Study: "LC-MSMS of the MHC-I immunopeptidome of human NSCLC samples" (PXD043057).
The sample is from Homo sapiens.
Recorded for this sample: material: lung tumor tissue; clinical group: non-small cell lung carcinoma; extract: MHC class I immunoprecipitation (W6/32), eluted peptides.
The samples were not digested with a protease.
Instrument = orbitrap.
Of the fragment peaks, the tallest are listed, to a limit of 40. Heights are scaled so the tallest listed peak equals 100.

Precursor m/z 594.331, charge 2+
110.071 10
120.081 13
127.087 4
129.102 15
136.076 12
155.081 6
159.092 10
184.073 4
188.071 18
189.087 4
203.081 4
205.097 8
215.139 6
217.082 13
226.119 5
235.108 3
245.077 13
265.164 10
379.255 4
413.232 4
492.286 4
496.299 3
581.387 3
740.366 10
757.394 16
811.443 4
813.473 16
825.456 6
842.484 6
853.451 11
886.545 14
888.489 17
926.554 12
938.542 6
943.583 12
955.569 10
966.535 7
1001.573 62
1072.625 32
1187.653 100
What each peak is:
- immonium W, 159.09
- y1, 205.10
- a2, 217.08
- b2, 245.08
- b8++, 492.29
- b6-NH3, 740.37
- b6, 757.39
- y6-NH3, 813.47
- b7-NH3, 853.45
- y7-NH3, 926.55
- y7, 943.58
- b8-NH3, 966.54
- y8, 1072.63
- precursor, 1187.65
Putative IDs:
  DEISRRLIW [confident, 99%]
Mods: none; Elemental formula: C53H86N16O15; Monoisotopic mass: 1186.6459 Da; Explained intensity: 51%; Backbone bonds with an ion: 4 of 8; Protein: Cathepsin K (CTSK, P43235); Position in protein: 42-50; Organism: Homo sapiens; Precursor neutral mass: 1186.647 Da